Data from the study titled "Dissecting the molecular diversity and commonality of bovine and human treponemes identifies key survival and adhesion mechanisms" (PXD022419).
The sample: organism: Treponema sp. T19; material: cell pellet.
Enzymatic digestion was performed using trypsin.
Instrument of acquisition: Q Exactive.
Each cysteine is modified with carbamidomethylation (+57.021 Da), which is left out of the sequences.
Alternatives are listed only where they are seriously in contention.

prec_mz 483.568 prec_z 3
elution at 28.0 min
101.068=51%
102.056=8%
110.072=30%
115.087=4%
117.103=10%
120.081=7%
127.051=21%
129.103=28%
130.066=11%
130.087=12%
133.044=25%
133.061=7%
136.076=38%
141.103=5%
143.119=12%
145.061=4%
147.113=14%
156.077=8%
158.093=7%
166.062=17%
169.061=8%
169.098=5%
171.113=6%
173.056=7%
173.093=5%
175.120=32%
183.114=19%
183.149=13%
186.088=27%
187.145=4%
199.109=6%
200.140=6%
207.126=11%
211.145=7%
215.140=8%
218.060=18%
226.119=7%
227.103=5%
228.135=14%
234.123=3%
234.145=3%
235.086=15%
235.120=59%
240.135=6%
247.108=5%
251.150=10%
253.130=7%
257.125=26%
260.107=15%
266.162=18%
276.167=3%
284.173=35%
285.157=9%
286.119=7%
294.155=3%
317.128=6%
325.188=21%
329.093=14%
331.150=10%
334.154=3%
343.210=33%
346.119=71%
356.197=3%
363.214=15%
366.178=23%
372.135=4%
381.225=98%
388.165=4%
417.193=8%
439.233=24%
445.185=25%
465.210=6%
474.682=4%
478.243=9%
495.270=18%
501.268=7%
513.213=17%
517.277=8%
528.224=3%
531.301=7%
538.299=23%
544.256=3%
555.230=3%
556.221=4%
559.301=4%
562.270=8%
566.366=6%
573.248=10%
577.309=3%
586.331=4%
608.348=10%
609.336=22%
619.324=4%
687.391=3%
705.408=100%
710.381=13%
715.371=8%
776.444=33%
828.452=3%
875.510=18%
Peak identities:
- 175.120: y1
- 276.167: y2
- 439.233: y3
- 538.299: y4
- 609.336: y5
- 710.381: y6
- 251.150: b2
- 366.178: b3
- 513.213: b4
- 158.093: y1-NH3
- 102.056: E immonium
- 110.072: H immonium
- 136.076: Y immonium
Best candidate: LHDM(+15.99)PETAVYTR
Estimated probability: 0.99
Modifications: oxidation on M4
Molecular formula: C62H97N17O21S
Cleavages seen: 9 of 11
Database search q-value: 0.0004
Residues whose order the peaks leave open: L1-H2, P5-E6
Probably mixed in: GAVCGQVAPLNPHK [z=3] - y1 147.113, b3 228.135, y2 284.173, y3 381.225, b4 388.165, b5 445.185, y4 495.270, b6 573.248, y5 608.348, y6 705.408, y7 776.444, y8 875.510